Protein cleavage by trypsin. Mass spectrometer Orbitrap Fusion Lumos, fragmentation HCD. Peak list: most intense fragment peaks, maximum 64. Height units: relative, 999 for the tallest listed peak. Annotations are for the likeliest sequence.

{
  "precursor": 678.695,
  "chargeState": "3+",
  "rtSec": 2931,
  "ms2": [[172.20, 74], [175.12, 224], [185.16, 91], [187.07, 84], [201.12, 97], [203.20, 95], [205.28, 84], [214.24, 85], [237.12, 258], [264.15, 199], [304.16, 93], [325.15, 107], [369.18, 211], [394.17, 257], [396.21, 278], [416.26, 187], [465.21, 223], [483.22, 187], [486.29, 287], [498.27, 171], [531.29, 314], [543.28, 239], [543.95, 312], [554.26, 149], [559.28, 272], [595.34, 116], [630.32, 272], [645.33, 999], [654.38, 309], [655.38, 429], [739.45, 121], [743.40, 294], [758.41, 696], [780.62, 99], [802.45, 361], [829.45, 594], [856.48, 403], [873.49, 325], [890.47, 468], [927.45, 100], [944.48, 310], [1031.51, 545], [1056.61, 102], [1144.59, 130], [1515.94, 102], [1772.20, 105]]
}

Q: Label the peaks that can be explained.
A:
- 175.12: y1+ +R
- 416.26: y3+ +QL
- 531.29: y4+ +D
- 645.33: y5+ +N
- 758.41: y6+ +I
- 829.45: y7+ +A
- 944.48: y8+ +D
- 1031.51: y9+ +S
- 1144.59: y10+ +L
- 396.21: b7++
- 890.47: b8+ +V
- 927.45: y8-NH3+
- 630.32: b12-NH3++
- 237.12: a2+
- 187.07: int DA
- 201.12: int LS
- 498.27: int PFGPV

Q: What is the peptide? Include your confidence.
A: TYKPFGPVLSDAINDQLR
How sure: 0.99

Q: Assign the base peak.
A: m/z 645.33: y5+, the last 5 residues (NDQLR), charge 1+.

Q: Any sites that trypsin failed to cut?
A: No, none.

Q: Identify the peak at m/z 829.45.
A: m/z 829.45: y7+, the last 7 residues (AINDQLR), charge 1+.